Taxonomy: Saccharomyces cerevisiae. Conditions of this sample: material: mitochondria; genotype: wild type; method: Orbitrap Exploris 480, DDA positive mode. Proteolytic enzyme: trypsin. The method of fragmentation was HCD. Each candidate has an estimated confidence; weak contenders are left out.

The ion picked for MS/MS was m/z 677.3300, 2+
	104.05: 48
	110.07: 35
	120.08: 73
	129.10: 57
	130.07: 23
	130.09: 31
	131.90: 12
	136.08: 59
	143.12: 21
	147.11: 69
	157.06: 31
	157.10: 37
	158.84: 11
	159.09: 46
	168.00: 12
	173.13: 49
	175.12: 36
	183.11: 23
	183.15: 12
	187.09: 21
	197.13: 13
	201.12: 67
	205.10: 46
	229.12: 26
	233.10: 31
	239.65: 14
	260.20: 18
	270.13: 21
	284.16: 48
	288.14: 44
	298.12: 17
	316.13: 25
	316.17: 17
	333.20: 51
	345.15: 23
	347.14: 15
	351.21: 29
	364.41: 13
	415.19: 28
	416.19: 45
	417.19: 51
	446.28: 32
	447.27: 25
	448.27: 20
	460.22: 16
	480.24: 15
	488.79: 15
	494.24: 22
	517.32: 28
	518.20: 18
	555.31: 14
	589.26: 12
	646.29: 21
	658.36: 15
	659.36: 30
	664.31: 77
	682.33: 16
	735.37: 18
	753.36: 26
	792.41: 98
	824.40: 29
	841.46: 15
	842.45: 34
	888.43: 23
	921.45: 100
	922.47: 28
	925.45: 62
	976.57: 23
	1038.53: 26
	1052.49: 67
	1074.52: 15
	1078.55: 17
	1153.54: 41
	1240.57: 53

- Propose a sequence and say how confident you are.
  ISTMEGSMALWK
Assignment confidence: 0.90

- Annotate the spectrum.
  147.11 [y1], 333.20 [y2], 446.28 [y3], 517.32 [y4], 792.41 [y7], 921.45 [y8], 1052.49 [y9], 1153.54 [y10], 1240.57 [y11], 201.12 [b2], 129.10 [y1-H2O], 130.09 [y1-NH3], 316.17 [y2-NH3], 183.11 [b2-H2O], 284.16 [b3-H2O], 173.13 [a2], 347.14 [int. GSMA], 104.05 [imm(M)], 159.09 [imm(W)]